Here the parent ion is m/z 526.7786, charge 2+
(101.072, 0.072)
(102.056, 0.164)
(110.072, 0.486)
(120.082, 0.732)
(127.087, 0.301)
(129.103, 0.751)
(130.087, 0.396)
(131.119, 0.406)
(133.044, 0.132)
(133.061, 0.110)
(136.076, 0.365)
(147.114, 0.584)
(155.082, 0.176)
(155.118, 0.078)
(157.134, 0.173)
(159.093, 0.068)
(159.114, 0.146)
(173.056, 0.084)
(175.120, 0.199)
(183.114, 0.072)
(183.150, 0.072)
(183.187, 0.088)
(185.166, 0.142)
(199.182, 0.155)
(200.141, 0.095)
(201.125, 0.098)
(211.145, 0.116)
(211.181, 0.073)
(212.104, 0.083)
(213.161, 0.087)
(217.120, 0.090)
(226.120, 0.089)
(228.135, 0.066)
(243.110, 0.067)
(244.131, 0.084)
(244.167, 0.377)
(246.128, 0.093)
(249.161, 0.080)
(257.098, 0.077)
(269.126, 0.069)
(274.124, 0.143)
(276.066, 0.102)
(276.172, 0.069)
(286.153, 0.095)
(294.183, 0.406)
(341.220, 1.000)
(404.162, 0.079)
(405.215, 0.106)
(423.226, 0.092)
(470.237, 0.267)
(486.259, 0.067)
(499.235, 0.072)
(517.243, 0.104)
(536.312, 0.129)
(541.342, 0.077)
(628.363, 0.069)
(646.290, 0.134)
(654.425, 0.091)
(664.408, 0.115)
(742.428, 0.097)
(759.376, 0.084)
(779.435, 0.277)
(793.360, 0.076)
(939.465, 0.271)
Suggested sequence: LC[Carbamidomethyl]DKLEFK
Match confidence: 99%
Modifications: carbamidomethylation on C2; Chemical formula: C47H77N11O14S; Taxon: Candida albicans; Measured neutral mass: 1051.543 Da
What each peak is: [(129.103, "y1-H2O"), (120.082, "F immonium"), (147.114, "y1"), (294.183, "y2"), (130.087, "y1-NH3"), (779.435, "y6"), (939.465, "y7"), (470.237, "y7++"), (102.056, "E immonium"), (274.124, "b2"), (133.044, "C(cam) immonium"), (536.312, "y4"), (664.408, "y5"), (405.215, "y3-H2O"), (517.243, "b4"), (246.128, "a2"), (423.226, "y3"), (759.376, "b6"), (404.162, "int C[Carbamidomethyl]DK"), (499.235, "b4-H2O"), (276.172, "y2-H2O"), (486.259, "int DKLE")]

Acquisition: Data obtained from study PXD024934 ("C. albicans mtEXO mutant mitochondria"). The sample was obtained from Candida albicans. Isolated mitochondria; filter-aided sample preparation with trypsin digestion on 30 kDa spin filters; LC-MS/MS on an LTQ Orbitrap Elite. The sample: material: isolated mitochondria; extract: FASP trypsin digest. The protease here was trypsin. The fragmentation method was HCD, and the measurements were made on LTQ Orbitrap Elite.